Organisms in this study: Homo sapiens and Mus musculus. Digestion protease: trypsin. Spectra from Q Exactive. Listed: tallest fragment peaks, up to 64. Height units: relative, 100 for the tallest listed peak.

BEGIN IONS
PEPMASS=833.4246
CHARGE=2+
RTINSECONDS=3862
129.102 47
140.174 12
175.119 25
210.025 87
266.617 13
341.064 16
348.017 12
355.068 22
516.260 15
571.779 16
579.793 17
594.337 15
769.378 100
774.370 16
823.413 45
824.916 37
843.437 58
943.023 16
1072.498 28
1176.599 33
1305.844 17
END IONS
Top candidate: IMRDVIDGGDQYRK
How sure: 60%
Other possibilities: something unlisted, probability 40%
Peak assignments: 843.437 -> b7, 129.102 -> y1-18, 823.413 -> y7, 824.916 -> p-17(2+), 1072.498 -> b10, 594.337 -> y4, 516.260 -> b4